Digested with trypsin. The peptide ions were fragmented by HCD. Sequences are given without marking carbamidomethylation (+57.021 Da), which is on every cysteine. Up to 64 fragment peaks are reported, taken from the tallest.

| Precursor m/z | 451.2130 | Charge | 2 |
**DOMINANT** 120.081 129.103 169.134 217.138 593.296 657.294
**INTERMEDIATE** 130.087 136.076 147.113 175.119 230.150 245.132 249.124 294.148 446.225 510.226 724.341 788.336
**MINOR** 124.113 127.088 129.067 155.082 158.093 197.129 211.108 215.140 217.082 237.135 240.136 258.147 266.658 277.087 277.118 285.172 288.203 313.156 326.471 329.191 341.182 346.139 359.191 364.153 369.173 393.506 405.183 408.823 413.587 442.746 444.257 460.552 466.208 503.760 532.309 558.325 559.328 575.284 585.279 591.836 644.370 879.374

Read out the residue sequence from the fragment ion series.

The precursor has m/z 451.2130 and charge 2+, which gives a neutral mass of 900.411 Da.

The y series is read from the C-terminus and starts from water plus a proton (19.018):
y1 147.113: +128.095 = K
y2 294.148: +147.035 = M(+15.99)
y4 510.226: +216.078 = a gap that may be D + T, or E + S (this step gives no order)
y5 657.294: +147.068 = F
y6 788.336: +131.042 = M
The whole peptide (MH+) lies 113.08 above the last y ion, matching L/I

Putting the steps together: LMF{216.078}M(ox)K. This is not a full sequence. Any L could be I.

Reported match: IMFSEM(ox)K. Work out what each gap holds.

Gap 216.078 -> SE (216.075)
Peptide mass: 900.409 Da (calculated).

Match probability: 99%
Fragment annotation: 147.113 is y1, 294.148 is y2, 510.226 is y4, 657.294 is y5, 788.336 is y6, 245.132 is b2, 129.103 is y1-18, 130.087 is y1-17, 230.150 is y2-64, 277.118 is y2-17, 359.191 is y3-64, 405.183 is y3-18, 446.225 is y4-64, 593.296 is y5-64, 724.341 is y6-64, 217.138 is a2, 217.082 is int(SE), 277.087 is int(EM(ox)), 346.139 is int(FSE-18), 364.153 is int(FSE), 120.081 is immonium F